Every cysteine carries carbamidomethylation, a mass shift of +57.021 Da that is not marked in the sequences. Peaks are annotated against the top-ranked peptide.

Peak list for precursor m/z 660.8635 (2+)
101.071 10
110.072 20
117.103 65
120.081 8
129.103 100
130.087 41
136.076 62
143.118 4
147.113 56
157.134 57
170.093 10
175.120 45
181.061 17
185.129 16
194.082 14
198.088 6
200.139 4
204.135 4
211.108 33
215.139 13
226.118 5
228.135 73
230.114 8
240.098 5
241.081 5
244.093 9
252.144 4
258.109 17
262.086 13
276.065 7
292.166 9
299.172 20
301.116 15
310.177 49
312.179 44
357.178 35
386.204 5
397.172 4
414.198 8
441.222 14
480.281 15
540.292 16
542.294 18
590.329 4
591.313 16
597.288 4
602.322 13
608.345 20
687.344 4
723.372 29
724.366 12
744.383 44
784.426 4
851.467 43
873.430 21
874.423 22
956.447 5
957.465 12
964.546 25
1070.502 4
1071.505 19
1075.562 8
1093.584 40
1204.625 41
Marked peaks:
147.113  y1
310.177  y2
480.281  y4
608.345  y5
723.372  y6
851.467  y7
964.546  y8
1093.584  y9
228.135  b2
357.178  b3
129.103  y1-H2O
130.087  y1-NH3
292.166  y2-H2O
591.313  y5-NH3
1075.562  y9-H2O
1204.625  y10-NH3
602.322  y10-H2O++
211.108  b2-NH3
441.222  b8-NH3++
200.139  a2
230.114  internal QE-CO
240.098  internal QE-H2O
244.093  internal DQ
258.109  internal QE
299.172  internal QGL
301.116  internal DQG
414.198  internal DQGL
101.071  imm. Q
136.076  imm. Y
Sequence: VQELKDQGLYK (confidence 0.99)
Modifications: none
Elemental formula: C59H97N15O19
Mass error: +3.0 ppm

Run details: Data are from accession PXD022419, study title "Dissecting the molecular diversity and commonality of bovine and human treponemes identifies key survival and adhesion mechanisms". Sample details: organism: Treponema sp. T19; material: cell pellet. Protease for the digest: trypsin. Instrument used: Q Exactive.